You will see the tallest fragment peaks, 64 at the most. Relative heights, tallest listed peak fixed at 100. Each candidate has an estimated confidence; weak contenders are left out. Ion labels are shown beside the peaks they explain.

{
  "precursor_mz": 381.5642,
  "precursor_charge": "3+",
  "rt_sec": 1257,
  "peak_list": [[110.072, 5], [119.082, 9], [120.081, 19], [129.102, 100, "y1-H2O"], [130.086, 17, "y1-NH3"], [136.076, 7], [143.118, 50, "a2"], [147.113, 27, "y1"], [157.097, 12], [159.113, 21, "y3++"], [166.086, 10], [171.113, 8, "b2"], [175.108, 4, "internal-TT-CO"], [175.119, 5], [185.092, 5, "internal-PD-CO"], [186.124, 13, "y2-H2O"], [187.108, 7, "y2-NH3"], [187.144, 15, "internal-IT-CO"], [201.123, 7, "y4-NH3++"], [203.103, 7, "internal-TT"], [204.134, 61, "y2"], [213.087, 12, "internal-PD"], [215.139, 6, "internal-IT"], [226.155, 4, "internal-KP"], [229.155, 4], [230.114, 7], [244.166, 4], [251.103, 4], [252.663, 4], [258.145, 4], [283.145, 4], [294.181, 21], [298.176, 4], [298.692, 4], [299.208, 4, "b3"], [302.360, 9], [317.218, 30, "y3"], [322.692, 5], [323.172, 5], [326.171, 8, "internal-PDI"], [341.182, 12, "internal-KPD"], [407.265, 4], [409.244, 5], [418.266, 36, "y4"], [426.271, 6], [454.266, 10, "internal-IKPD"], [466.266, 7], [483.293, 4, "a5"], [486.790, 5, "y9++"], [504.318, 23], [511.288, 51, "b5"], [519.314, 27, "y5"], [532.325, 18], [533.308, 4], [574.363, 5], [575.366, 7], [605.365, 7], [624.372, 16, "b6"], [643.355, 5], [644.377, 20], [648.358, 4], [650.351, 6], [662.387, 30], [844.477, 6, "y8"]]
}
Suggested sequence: GIKPDITTLGK [firm]
Modified residues: none
Monoisotopic mass: 1141.6707 Da
Matched intensity: 66%
Cleavages seen: 8 of 10
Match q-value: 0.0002
From protein: Glutamate-1-semialdehyde 2,1-aminomutase (hemL, Q5ZVA6)
Location: 255-265
Taxon: Legionella pneumophila
Cleavage: one end was not made by the enzyme
Residues whose order the peaks leave open: G1-I2, P4-D5

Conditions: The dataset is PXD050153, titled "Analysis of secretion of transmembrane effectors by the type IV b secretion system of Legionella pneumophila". Material from Legionella pneumophila was analysed. The enzyme used for digestion was trypsin. Fragmentation by HCD; spectra measured on Q Exactive.